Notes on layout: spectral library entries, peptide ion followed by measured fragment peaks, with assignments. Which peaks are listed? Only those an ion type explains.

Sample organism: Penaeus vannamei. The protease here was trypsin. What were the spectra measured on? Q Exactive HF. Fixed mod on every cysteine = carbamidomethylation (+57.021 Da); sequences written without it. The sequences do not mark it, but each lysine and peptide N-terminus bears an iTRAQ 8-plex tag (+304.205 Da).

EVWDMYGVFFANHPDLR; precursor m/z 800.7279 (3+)
102.0553	69	immonium E
104.0533	180	immonium M
110.0713	258	immonium H
136.0757	686	immonium Y
159.0913	209	immonium W
175.1190	415	y1
288.2026	999	y2
302.1148	58	internal WD
434.2541	366	b1
500.2815	225	y4
533.3248	310	b2
719.4034	101	b3
751.3926	124	y6
822.4203	248	y7
834.4282	592	b4
965.4787	316	b5
969.4894	224	y8
1116.5500	229	y9
1185.5573	320	b7
1272.6698	139	y11
1284.6440	96	b8
Est. probability: 0.99

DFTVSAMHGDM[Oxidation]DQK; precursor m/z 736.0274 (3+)
110.0717	999	immonium H
305.2099	768	tag ion
420.2372	470	b1
451.3160	415	y1
543.7772	221	y7-CH4SO++
562.3504	146	y2-NH3
567.3062	124	b2
575.7709	180	y7++
579.3766	195	y2
668.3542	167	b3
683.3210	136	b10++
714.6977	380	precursor-CH4SO+++
767.4326	134	b4
836.4395	153	b5-H2O
854.4564	129	b5
907.4784	180	b6-H2O
925.4924	323	b6
949.4886	289	y6-CH4SO
1013.4882	157	y6
1056.5319	303	b7
Est. probability: 0.99

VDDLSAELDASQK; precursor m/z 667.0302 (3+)
101.0714	112	immonium Q
102.0553	199	immonium E
288.1180	82	internal SAE
376.2876	96	a1
404.2782	530	b1
451.3152	999	y1
519.3073	187	b2
562.3524	178	y2-NH3
579.3723	149	y2
634.3321	483	b3
737.4466	167	y4
747.4185	231	b4
816.4369	293	b5-H2O
834.4536	268	b5
852.4710	239	y5
887.4805	117	b6-H2O
905.4819	240	b6
1034.5293	411	b7
Est. probability: 0.99